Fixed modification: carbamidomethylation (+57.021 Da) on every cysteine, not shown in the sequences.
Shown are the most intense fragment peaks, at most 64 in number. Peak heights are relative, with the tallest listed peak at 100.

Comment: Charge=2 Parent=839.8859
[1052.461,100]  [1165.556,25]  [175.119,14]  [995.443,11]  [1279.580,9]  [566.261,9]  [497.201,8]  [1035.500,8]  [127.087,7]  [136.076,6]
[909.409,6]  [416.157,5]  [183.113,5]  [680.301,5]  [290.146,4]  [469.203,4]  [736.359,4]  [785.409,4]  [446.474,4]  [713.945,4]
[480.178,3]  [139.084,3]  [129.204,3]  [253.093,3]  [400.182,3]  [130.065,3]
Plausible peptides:
#1 VGDQNLGS[+27.9949]SLNFEDR	45%
#2 VGDQNLGSS[+27.9949]LNFEDR	45%
Organism: Pseudomonas aeruginosa
Annotated peaks (first sequence):
- y1 +R, 175.119
- y2 +D, 290.146
- y4 +FE, 566.261
- y5 +N, 680.301
- y8 +S[+27.9949]SL, 995.443
- y9 +G, 1052.461
- y10 +L, 1165.556
- y11 +N, 1279.580
- b4, 400.182
- b5-17, 497.201

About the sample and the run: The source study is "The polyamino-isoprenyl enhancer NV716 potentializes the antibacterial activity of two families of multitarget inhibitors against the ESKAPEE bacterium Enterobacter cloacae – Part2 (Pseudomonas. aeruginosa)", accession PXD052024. Sample from Pseudomonas aeruginosa BWHPSA046. Recorded for this sample: strain: PAO1; material: total cell lysate; extract: streptavidin enrichment of desthiobiotin-clicked proteins. Protein cleavage by trypsin. Acquisition instrument: Q Exactive Plus. The peak lists were processed by MaxQuant, which moves fragments of known charge to their 1+ m/z.